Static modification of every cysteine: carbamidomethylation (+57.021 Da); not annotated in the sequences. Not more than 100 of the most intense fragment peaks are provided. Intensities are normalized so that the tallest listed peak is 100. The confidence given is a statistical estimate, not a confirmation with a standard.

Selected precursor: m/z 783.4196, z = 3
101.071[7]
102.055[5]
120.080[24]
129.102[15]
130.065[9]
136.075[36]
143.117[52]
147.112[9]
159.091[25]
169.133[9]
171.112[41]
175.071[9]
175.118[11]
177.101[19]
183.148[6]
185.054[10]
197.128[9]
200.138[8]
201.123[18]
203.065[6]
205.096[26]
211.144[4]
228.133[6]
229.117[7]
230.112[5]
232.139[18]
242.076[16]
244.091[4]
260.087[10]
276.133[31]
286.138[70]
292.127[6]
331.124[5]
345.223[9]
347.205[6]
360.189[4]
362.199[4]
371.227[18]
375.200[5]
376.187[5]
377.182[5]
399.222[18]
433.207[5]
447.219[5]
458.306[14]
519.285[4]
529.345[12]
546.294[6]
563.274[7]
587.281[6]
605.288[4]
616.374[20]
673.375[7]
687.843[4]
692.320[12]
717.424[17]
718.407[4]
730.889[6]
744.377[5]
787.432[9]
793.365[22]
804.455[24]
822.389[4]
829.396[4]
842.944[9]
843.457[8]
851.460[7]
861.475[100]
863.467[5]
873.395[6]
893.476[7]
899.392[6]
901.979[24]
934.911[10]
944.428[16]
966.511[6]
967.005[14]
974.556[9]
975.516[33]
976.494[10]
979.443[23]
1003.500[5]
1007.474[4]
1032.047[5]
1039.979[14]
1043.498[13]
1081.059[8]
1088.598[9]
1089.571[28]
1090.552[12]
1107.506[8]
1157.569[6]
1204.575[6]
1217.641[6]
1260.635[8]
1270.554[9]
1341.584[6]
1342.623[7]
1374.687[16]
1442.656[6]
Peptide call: AVDIFTQLDKENIGSTSALIGR
Conf.: 99%
PTMs: none; Chemical formula: C102H170N28O35; Precursor error: -0.6 ppm; Bonds covered: 20 of 21; Neutral mass: 2347.237 Da; Residues the ladder does not order: A1-V2
Annotation: 101.07 imm. Q; 102.06 imm. E; 120.08 imm. F; 143.12 a2; 171.11 b2; 175.12 y1; 200.14 internal NI-CO; 201.12 internal DI-CO; 228.13 internal NI; 229.12 internal DI; 230.11 internal TQ; 232.14 y2; 244.09 internal EN; 286.14 b3; 345.22 y3; 371.23 a4; 376.19 internal DIF; 377.18 internal FTQ; 399.22 b4; 458.31 y4; 529.35 y5; 546.29 b5; 616.37 y6; 673.38 y13^2; 687.84 b12^2; 717.42 y7; 730.89 y14^2; 744.38 b13^2; 787.43 y15^2; 804.46 y8; 842.94 y16-NH3^2; 843.46 y9-H2O; 851.46 y16^2; 861.48 y9; 893.48 y17-NH3^2; 901.98 y17^2; 966.51 y18-H2O^2; 967.01 y18-NH3^2; 974.56 y10; 975.52 y18^2; 1003.50 b9; 1032.05 y19^2; 1081.06 y20-NH3^2; 1088.60 y11; 1089.57 y20^2; 1217.64 y12; 1260.64 b11; 1374.69 b12
Probably co-isolated: GFAVGDPVYTAYQWTENSSGAK (3+), giving 147.11 y1; 205.10 b2; 276.13 b3; 362.20 y4; 375.20 b4; 563.27 y6; 692.32 y7; 793.37 y8; 979.44 y9; 1007.47 b10; 1107.51 y10; 1442.66 y13

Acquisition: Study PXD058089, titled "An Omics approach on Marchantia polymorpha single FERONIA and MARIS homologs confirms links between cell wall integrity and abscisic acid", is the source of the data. Taxon: Marchantia polymorpha. Sample details: run type: fraction series; material: thallus with rhizoids; pooled conditions: Tak-1, Tak-2, Mpfer-1, Mpmri-1; extract: strong cation exchange fractionation; fraction: SCX fraction 8. The protease here was trypsin. Acquisition: HCD on Q Exactive Plus.